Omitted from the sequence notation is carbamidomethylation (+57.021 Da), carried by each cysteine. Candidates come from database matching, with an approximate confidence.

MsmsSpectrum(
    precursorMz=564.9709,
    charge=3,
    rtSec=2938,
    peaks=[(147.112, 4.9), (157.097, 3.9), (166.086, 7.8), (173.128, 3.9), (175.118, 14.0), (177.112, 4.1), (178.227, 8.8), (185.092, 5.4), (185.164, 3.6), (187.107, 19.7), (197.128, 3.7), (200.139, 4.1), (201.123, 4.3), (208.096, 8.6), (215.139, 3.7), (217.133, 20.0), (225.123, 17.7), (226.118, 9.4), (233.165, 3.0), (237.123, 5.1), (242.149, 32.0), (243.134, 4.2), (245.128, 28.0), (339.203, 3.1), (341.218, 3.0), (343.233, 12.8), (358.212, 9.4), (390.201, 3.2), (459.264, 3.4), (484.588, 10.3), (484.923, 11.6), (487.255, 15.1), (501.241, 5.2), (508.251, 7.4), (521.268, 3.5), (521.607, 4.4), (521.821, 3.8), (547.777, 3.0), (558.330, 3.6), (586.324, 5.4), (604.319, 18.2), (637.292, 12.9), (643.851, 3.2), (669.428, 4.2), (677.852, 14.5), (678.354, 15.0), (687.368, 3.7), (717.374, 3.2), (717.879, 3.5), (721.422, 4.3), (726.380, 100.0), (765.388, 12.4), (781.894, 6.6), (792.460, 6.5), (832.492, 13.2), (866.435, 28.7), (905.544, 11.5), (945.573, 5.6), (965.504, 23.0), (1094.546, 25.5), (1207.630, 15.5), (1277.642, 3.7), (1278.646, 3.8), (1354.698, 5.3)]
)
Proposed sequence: LQPFLEVTKEAFDR
Confidence: 0.99
Chemical formula: C78H121N19O23
Precursor error: +1.5 ppm
Intensity explained: 73%
Bonds covered: 10 of 13
Protein match: L-xylulose reductase (DCXR, Q7Z4W1)
Location: 89-102
Specificity: one end was not made by the enzyme
Order not shown by the fragments: L1-Q2, A11-D13
Explained peaks:
| m/z | ion |
|---|---|
| 175.118 | y1 |
| 508.251 | y4 |
| 637.292 | y5 |
| 765.388 | y6 |
| 866.435 | y7 |
| 965.504 | y8 |
| 1094.546 | y9 |
| 547.777 | y9(2+) |
| 1207.630 | y10 |
| 604.319 | y10(2+) |
| 1354.698 | y11 |
| 677.852 | y11(2+) |
| 726.380 | y12(2+) |
| 484.588 | y12(3+) |
| 242.149 | b2 |
| 339.203 | b3 |
| 717.374 | y12-18(2+) |
| 781.894 | y13-17(2+) |
| 225.123 | b2-17 |
| 173.128 | VT-28 internal |
| 201.123 | VT internal |
| 215.139 | LE-28 internal |
| 217.133 | PF-28 internal |
| 226.118 | QP internal |
| 243.134 | LE internal |
| 245.128 | PF internal |
| 358.212 | PFL internal |
| 390.201 | FLE internal |
| 487.255 | PFLE internal |
| 586.324 | PFLEV internal |
| 687.368 | PFLEVT internal |
| 484.923 | y12(3+) M+1 |
| 678.354 | y11(2+) M+1 |
| 717.879 | y12-18(2+) M+1 |

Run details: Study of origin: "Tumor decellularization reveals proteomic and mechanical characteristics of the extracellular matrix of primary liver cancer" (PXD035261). The sample was obtained from Homo sapiens. The peptides come from proteins digested with trypsin. Measured on Orbitrap Fusion Lumos (HCD).